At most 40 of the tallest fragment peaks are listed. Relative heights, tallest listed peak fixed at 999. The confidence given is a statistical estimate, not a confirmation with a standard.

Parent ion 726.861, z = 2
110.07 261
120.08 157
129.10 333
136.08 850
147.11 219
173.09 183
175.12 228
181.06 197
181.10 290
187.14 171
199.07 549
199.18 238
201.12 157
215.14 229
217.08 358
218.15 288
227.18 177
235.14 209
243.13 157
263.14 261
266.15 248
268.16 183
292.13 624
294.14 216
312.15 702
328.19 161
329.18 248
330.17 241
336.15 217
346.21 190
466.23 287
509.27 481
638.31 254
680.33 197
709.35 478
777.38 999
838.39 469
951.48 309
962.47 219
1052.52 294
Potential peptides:
1. ESLATLEAEYQAK (prob. 99%)
PTMs: none
Molecular formula: C63H101N15O24
Cleavages seen: 11 of 12
Residues the ladder does not order: E1-S2
Fragment assignments: 147.11 y1 +K | 218.15 y2 +A | 346.21 y3 +Q | 509.27 y4 +Y | 638.31 y5 +E | 709.35 y6 +A | 838.39 y7 +E | 951.48 y8 +L | 1052.52 y9 +T | 217.08 b2 +ES | 330.17 b3 +L | 129.10 y1-H2O | 201.12 y2-NH3 | 329.18 y3-NH3 | 199.07 b2-H2O | 312.15 b3-H2O | 173.09 int(AT) | 187.14 int(TL-CO) | 215.14 int(TL) | 243.13 int(LE) | 292.13 int(YQ) | 136.08 immonium Y

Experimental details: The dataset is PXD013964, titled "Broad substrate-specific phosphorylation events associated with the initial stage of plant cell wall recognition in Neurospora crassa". Species: Neurospora crassa. Sample details: strain: FGSC 2489; genotype: wild type; medium: Vogel's salts, pre-grown on 2% sucrose; treatment: glucomannodextrins; dose: 2 mM; time: 2 minute. Protease: trypsin. The instrument used was Q Exactive.